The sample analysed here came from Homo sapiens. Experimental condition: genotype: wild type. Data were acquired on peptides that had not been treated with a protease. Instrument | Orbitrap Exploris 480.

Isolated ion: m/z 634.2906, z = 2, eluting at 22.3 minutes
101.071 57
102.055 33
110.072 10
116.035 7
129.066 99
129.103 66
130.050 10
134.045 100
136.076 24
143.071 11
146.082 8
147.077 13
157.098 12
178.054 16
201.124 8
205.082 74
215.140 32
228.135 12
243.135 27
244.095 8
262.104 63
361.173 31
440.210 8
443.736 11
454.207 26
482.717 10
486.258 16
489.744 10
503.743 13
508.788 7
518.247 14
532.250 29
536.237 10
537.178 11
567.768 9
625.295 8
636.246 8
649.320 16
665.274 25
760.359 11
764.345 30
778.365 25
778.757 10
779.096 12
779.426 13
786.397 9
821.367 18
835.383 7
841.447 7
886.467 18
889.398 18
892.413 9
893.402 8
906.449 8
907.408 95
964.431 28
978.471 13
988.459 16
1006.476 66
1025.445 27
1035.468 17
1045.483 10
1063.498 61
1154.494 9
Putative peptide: LEKDYEEVGAD
How sure: 99%
Mods: none | Formula: C54H82N12O23 | Error: +4.0 ppm | Matched intensity: 74% | Backbone bonds with an ion: 9 of 10 | Order not shown by the fragments: K3-D4
Fragment assignments:
101.071 57 int(GA-CO)
102.055 33 imm. E
110.072 10 ?
116.035 7 y1-H2O
129.066 99 int(GA)
129.103 66 int(VG-CO)
130.050 10 ?
134.045 100 y1
136.076 24 imm. Y
143.071 11 ?
146.082 8 ?
147.077 13 ?
157.098 12 int(VG)
178.054 16 ?
201.124 8 ?
205.082 74 y2
215.140 32 a2
228.135 12 int(VGA)
243.135 27 b2
244.095 8 y3-H2O
262.104 63 y3
361.173 31 y4
440.210 8 ?
443.736 11 ?
454.207 26 b7^2+
482.717 10 ?
486.258 16 b4
489.744 10 ?
503.743 13 b8^2+
508.788 7 ?
518.247 14 ?
532.250 29 b9^2+
536.237 10 int(EKDY)
537.178 11 ?
567.768 9 b10^2+
625.295 8 ?
636.246 8 ?
649.320 16 b5
665.274 25 ?
760.359 11 b6-H2O
764.345 30 ?
778.365 25 b6
778.757 10 ?
779.096 12 ?
779.426 13 ?
786.397 9 ?
821.367 18 ?
835.383 7 ?
841.447 7 ?
886.467 18 ?
889.398 18 b7-H2O
892.413 9 ?
893.402 8 ?
906.449 8 ?
907.408 95 b7
964.431 28 ?
978.471 13 ?
988.459 16 b8-H2O
1006.476 66 b8
1025.445 27 y9
1035.468 17 ?
1045.483 10 b9-H2O
1063.498 61 b9
1154.494 9 y10